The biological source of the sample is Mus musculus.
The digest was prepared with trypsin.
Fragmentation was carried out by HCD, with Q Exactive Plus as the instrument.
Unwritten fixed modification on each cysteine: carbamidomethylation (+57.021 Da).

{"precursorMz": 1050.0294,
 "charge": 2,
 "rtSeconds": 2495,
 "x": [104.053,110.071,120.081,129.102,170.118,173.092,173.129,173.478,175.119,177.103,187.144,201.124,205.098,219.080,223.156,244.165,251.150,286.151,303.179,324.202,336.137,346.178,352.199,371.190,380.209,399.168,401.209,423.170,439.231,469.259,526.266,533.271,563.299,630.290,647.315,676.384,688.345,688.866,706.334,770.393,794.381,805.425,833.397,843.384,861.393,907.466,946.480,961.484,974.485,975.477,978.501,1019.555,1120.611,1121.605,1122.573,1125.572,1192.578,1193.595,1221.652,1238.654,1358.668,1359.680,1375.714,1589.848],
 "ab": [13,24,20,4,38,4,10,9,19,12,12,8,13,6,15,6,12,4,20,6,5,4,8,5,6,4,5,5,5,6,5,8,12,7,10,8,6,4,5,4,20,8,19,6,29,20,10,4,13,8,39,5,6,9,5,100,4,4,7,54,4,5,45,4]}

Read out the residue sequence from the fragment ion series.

The precursor's neutral mass is 2098.044 Da, given m/z 1050.0294 and charge 2+.

The y-ion series, read from the C-terminus, with a start of 19.018 (water plus a proton):
y1 175.119: +156.101 = R
y2 303.179: +128.060 = Q
y4 533.271: +230.092 = a gap (could be E + T, or M + V, in either order)
y5 647.315: +114.044 = N
y6 794.381: +147.066 = F
y7 907.466: +113.085 = L/I
y8 978.501: +71.035 = A
y9 1125.572: +147.071 = F
y10 1238.654: +113.082 = L/I
y11 1375.714: +137.060 = H
y 1589.848: +214.134 = a gap (could be L/I + T, in either order)
The last y ion falls 509.20 short of MH+, which corresponds to residues left unassigned

From the N-terminus, the b series, with one proton (1.007) as its origin:
b2 205.098: +204.091 = a gap (could be F + G, in either order)
b3 336.137: +131.039 = M
b4 423.170: +87.033 = S
b 861.393: +438.223 = residues left unassigned
b 974.485: +113.092 = L/I
b 1192.578: +218.093 = a gap (could be A + F, in either order)

Joining the ladders at b 423.170 and y 1589.848: 87.04 = S

Putting the steps together: (204.091 Da)MSS(214.134 Da)HLFALFN(230.092 Da)QR. This is not a full sequence. Any L could be I.

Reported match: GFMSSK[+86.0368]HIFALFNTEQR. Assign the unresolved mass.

204.091: GF, 204.090 by calculation
214.134: K[+86.0368], 214.132 by calculation
230.092: TE, 230.090 by calculation
Its calculated mass is 2098.031 Da, and the precursor gives 2098.044.

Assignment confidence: high, 90%
Ions assigned:
m/z 104.053: imm M
m/z 110.071: imm H
m/z 120.081: imm F
m/z 175.119: y1
m/z 177.103: a2
m/z 205.098: b2
m/z 219.080: int MS
m/z 223.156: int HI-CO
m/z 251.150: int HI
m/z 286.151: y2-NH3
m/z 303.179: y2
m/z 324.202: int K[+86.0368]H-CO
m/z 336.137: b3
m/z 352.199: int K[+86.0368]H
m/z 423.170: b4
m/z 439.231: int SK[+86.0368]H
m/z 469.259: int HIFA
m/z 526.266: int SSK[+86.0368]H
m/z 533.271: y4
m/z 630.290: y5-NH3
m/z 647.315: y5
m/z 794.381: y6
m/z 833.397: a7
m/z 843.384: b7-H2O
m/z 861.393: b7
m/z 907.466: y7
m/z 946.480: a8
m/z 961.484: y8-NH3
m/z 974.485: b8
m/z 978.501: y8
m/z 1125.572: y9
m/z 1192.578: b10
m/z 1238.654: y10
m/z 1375.714: y11
m/z 1589.848: y12